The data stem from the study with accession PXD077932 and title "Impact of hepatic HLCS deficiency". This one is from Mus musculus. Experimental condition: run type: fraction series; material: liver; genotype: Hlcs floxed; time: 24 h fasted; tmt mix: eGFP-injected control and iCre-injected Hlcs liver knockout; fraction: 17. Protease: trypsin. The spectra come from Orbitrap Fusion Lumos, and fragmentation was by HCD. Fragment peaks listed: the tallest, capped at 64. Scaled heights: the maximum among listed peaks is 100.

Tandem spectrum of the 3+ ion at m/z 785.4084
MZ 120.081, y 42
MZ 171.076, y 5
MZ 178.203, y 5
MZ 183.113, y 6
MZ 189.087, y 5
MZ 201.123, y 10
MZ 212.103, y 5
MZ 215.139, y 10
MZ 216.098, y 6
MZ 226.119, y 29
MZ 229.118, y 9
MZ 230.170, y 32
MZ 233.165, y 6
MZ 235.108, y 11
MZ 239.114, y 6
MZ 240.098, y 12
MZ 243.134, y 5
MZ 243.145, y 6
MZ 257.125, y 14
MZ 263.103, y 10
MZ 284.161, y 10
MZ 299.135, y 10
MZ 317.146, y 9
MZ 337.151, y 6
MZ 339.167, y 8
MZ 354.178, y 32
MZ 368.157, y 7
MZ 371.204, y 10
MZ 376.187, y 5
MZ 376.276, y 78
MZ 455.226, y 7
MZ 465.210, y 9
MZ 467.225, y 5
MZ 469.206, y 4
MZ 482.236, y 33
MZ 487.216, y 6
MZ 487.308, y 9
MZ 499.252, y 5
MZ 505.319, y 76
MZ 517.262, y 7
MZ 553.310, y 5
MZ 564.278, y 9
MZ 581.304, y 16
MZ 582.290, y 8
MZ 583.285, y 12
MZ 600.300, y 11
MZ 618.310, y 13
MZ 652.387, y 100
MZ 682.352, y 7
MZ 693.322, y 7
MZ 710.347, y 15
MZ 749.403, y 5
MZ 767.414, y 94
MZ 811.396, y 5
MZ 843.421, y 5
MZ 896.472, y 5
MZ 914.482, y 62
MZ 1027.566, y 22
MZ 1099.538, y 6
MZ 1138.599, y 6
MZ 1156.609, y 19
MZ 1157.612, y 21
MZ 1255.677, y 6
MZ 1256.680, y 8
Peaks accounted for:
mz,ion
376.28,y(1)
505.32,y(2)
652.39,y(3)
767.41,y(4)
914.48,y(5)
1027.57,y(6)
1156.61,y(7)
1255.68,y(8)
201.12,b(2)
517.26,b(5)
618.31,b(6)
843.42,b(8)
1099.54,b(10)
487.31,y(2)-H2O
749.40,y(4)-H2O
896.47,y(5)-H2O
1138.60,y(7)-H2O
183.11,b(2)-H2O
284.16,b(3)-H2O
499.25,b(5)-H2O
600.30,b(6)-H2O
171.08,internal-ST-H2O
189.09,internal-ST
215.14,internal-EL-CO
216.10,internal-SQ
226.12,internal-PQ
229.12,internal-VE
235.11,internal-FD-CO
243.13,internal-EL
257.13,internal-QQ
263.10,internal-FD
299.14,internal-TSQ-H2O
317.15,internal-TSQ
354.18,internal-PQQ
376.19,internal-LFD
455.23,internal-QTPQ
482.24,internal-PQQQ
581.30,internal-PQQQV
710.35,internal-PQQQVE
120.08,F immonium
230.17,cleaved tag
1157.61,y(7) isotope
1256.68,y(8) isotope
Peptide: LSTSQTPQQQVELFDFEK[TMT6plex] (confidence 99%)
Precursor mass error: +1.2 ppm; Share of listed intensity explained: 86%; Bond coverage: 12 of 17; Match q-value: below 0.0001; Organism: Mus musculus; Neutral mass: 2353.203 Da